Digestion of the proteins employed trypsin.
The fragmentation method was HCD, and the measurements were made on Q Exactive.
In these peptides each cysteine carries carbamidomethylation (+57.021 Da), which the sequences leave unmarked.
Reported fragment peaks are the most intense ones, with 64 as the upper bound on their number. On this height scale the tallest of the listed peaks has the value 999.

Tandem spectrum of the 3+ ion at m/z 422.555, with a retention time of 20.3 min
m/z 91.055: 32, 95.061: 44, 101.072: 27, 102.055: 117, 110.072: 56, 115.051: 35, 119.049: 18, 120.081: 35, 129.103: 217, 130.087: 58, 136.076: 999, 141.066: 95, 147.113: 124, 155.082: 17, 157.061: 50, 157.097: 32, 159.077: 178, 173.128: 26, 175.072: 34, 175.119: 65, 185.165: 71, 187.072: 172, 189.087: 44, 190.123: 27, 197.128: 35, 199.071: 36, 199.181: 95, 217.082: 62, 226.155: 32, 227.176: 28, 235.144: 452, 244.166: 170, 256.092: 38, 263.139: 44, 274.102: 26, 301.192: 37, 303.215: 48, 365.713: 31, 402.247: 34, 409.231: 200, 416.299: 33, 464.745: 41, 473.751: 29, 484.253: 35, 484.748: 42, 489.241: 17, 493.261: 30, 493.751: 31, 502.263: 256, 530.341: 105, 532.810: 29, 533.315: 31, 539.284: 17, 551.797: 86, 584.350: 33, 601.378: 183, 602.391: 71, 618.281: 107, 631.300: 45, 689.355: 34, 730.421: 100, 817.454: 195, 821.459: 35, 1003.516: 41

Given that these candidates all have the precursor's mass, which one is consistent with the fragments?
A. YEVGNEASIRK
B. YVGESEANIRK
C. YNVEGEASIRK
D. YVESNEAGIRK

YVGESEANIRK (B). b and y ions with a match: 6 for A, 15 for B, 4 for C and 7 for D.

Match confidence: 99%
Fragment matches: 136.076 -> Imm-Y; 235.144 -> a2; 502.263 -> y9 2+; 129.103 -> y1-H2O; 409.231 -> y7 2+; 817.454 -> y7; 601.378 -> y5; 159.077 -> internal GE-CO; 187.072 -> internal GE; 147.113 -> y1; 102.055 -> Imm-E; 530.341 -> y4; 730.421 -> y6; 551.797 -> y10 2+; 217.082 -> internal ES; 130.087 -> y1-NH3; 303.215 -> y2; 263.139 -> b2; 189.087 -> internal ES-CO; 464.745 -> y8-H2O 2+; 1003.516 -> y9; 256.092 -> internal GES-H2O; 301.192 -> y5 2+; 199.071 -> internal ES-H2O; 416.299 -> y3; 584.350 -> y5-NH3; 157.097 -> internal VG; 365.713 -> y6 2+; 493.751 -> y9-NH3 2+; 493.261 -> y9-H2O 2+; 473.751 -> y8 2+; 274.102 -> internal GES